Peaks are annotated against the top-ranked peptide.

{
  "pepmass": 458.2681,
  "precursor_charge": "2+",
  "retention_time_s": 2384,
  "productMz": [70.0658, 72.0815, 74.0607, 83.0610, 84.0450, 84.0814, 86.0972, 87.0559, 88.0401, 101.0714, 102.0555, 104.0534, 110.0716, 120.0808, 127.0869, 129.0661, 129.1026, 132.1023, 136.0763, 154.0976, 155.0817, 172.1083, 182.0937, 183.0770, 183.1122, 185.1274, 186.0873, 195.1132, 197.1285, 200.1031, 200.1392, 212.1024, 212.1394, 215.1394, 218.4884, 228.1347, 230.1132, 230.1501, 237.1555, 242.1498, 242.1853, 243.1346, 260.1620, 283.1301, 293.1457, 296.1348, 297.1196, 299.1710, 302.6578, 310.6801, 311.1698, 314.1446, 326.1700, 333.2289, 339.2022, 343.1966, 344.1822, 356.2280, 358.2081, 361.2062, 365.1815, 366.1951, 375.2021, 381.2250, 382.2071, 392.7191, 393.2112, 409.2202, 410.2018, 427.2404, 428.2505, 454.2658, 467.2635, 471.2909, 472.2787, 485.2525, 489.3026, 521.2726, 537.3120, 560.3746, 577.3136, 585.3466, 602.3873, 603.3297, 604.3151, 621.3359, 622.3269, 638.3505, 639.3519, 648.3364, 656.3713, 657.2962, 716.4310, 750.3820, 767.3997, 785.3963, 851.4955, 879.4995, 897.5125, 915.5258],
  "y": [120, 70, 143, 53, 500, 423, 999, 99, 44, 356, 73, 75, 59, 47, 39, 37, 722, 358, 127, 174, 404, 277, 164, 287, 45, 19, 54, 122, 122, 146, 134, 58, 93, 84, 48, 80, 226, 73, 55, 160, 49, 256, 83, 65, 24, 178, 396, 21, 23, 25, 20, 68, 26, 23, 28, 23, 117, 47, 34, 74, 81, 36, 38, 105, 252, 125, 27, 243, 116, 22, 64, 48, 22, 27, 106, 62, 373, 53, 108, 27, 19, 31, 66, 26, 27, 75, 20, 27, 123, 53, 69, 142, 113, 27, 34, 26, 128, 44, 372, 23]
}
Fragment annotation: y_1 +L (132.1023); y_2 +Q (260.1620); y_3 +T (361.2062); y_4 +K (489.3026); y_5 +I (602.3873); y_6 +N (716.4310); b_2 +QA (200.1031); b_3 +N (314.1446); b_6 +IKT (656.3713); b_7²⁺ +Q (392.7191); y_2-H2O (242.1498); y_2-NH3 (243.1346); y_3-H2O (343.1966); y_3-NH3 (344.1822); y_4-H2O (471.2909); y_4-NH3 (472.2787); b_2-H2O (182.0937); b_2-NH3 (183.0770); b_3-H2O (296.1348); b_3-NH3 (297.1196); b_4-H2O (409.2202); b_4-NH3 (410.2018); b_5-H2O (537.3120); b_6-NH3 (639.3519); b_7-NH3 (767.3997); a_1 (101.0714); a_2 (172.1083); prec (915.5258); int AN (186.0873); int NI-CO (200.1392); int TQ-H2O (212.1024); int KT-H2O (212.1394); int NI (228.1347); int TQ (230.1132); int KT (230.1501); int IK (242.1853); int ANI (299.1710); int NIK (356.2280); int KTQ (358.2081); immonium T (74.0607); immonium Q-NH3 (84.0450); immonium K-NH3 (84.0814); immonium L/I (86.0972); immonium N (87.0559)
Shortlist:
1. QANIKTQL, high
Modifications: none
Theoretical neutral mass: 914.5185 Da
Backbone bonds with an ion: 6 of 7
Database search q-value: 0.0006
Species: Homo sapiens
Order not shown by the fragments: Q1-A2

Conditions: The sample originates from Homo sapiens. Sample details: extract: MHC class I immunoprecipitated peptides. No enzymatic digestion preceded the measurement of these peptides. Instrument for these spectra: orbitrap.